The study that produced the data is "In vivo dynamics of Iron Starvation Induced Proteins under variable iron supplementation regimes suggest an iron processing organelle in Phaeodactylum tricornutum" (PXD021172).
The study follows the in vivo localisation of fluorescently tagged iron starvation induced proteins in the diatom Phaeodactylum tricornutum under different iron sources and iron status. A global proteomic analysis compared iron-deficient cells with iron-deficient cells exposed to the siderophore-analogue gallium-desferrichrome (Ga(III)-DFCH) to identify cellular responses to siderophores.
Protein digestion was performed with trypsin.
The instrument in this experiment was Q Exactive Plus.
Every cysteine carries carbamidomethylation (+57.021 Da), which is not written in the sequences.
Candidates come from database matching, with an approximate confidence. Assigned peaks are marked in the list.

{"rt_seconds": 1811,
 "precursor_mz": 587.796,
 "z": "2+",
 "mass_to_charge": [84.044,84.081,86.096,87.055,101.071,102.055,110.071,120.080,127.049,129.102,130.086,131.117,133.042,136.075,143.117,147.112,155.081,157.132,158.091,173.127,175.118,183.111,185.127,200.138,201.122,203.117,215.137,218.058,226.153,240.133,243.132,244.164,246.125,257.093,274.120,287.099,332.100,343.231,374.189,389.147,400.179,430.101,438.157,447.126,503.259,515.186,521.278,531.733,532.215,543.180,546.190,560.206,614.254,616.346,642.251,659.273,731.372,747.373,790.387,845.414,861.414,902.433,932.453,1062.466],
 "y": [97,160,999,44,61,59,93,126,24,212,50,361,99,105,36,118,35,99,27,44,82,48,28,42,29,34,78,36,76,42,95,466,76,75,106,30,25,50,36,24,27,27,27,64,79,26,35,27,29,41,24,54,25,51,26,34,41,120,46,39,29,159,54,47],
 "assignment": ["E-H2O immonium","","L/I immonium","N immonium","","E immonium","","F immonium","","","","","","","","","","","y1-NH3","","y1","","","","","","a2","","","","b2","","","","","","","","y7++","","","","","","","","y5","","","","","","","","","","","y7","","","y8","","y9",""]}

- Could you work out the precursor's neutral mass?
  That works out to 1173.577 Da: (m/z − 1.00728) × 2.

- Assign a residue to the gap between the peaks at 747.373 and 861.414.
  The gap amounts to 114.041; the matching residue is asparagine (N) at residue mass 114.043.

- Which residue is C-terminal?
  Arginine (R).

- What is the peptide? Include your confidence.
  IEANPEAGAFR
Chance of being right: 99%
Probable co-eluting peptide: LCGNDICVPK/2 at m/z 588.28, with y1 147.112, y2 244.164, b2 274.120, y3 343.231, y4 503.259, b5 560.206, y5 616.346, y6 731.372, y7 845.414, y8 902.433, y9 1062.466